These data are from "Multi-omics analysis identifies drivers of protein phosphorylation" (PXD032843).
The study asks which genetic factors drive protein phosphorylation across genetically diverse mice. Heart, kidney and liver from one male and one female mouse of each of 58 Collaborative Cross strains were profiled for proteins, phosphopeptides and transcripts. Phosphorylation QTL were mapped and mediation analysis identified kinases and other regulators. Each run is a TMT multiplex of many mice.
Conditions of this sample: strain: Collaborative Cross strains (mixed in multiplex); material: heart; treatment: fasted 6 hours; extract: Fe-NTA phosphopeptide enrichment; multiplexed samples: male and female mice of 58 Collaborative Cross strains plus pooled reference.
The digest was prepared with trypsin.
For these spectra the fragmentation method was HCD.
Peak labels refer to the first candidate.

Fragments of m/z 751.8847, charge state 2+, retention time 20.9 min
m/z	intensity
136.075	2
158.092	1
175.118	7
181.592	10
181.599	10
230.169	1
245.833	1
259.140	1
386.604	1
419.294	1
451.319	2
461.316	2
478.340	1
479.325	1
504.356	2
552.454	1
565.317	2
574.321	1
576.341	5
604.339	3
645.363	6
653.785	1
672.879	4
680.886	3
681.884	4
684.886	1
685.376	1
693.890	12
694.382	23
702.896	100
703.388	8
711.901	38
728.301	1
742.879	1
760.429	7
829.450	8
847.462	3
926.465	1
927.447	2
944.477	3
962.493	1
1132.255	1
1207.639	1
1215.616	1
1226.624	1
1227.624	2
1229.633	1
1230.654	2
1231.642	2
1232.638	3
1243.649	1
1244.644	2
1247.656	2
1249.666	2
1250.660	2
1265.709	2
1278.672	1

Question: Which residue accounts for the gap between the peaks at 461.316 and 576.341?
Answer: Observed 115.025, residue mass 115.027, matched to aspartate (D).

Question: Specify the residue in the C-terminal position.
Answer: Arginine, symbol R.

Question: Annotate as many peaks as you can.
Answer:
p-H3PO4++	702.896
y9-H3PO4	829.450
y1	175.118
y8	760.429
b3-H3PO4	645.363
b2	576.341
y10-H3PO4	944.477
y6	604.339
b1	461.316
b9-H3PO4++	565.317
y1-NH3	158.092
y2-NH3	259.140
p-H2O++	742.879

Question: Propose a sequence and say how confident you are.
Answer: [TMTpro]-RDS[Phospho]GVGASLTR
Certainty: 99%

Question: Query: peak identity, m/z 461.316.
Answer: At m/z 461.316: b1, corresponding to the first residue (R), charge 1+.

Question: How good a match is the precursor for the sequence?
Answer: The m/z should be 751.8860 in theory, so the error is -1.7 ppm.